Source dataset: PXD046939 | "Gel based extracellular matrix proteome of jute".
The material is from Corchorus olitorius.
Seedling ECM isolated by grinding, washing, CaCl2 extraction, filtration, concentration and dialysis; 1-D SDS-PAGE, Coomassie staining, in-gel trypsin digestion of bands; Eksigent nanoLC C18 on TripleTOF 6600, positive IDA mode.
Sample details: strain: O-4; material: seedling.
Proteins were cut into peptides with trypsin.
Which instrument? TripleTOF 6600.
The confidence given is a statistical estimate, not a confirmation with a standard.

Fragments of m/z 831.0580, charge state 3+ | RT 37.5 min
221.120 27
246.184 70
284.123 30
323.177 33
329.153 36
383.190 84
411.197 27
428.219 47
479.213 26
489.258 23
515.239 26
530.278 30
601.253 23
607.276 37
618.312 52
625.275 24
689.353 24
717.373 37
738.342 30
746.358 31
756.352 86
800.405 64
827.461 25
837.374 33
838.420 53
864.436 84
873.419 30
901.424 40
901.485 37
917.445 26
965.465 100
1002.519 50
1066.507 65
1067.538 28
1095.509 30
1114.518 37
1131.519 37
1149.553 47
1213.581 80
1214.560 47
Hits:
#1 QEGISSATVNSGFFTTM[+15.9949]VEAGDVK	firm, 99%
Precursor error: -2.5 ppm
Share of listed intensity explained: 58%
Species: Corchorus olitorius
Assignments: y2 (246.18), y5 (489.26), y6 (618.31), y7 (717.37), y8 (864.44), y9 (965.47), y10 (1066.51), y11 (1213.58), y11^2 (607.28), b4 (428.22), b5 (515.24), b9 (873.42), b12 (1131.52), y8-CH4SO (800.41), y10-CH4SO (1002.52), y17-NH3^2 (901.42), b4-NH3 (411.20), b8-H2O (756.35), b12-NH3 (1114.52)